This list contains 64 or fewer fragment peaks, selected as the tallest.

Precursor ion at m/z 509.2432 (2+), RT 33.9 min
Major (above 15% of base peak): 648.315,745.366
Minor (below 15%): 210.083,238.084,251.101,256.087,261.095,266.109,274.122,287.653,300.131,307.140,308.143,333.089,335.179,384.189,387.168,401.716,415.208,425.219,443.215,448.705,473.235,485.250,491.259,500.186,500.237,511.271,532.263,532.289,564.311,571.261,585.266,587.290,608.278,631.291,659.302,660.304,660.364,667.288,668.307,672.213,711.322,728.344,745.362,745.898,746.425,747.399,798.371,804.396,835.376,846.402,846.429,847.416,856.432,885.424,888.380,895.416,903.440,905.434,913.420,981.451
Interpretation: NGTPYFYR [very strong, 99%]
Formula: C48H64N12O13
Mass error: +0.3 ppm
Intensity explained: 58%
Bonds covered: 5 of 7
Residues whose order the peaks leave open: F6-R8
Peaks accounted for:
  485.250 y3
  648.315 y4
  745.366 y5
  846.402 y6
  903.440 y7
  631.291 y4-NH3
  728.344 y5-NH3
  885.424 y7-H2O
  443.215 y7-H2O++
  500.237 parent-H2O++

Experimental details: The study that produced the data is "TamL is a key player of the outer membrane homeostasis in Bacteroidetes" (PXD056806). Organism(s): Flavobacterium johnsoniae. Experimental condition: medium: CYE medium. Digestion protease: trypsin. The instrument used was timsTOF Pro.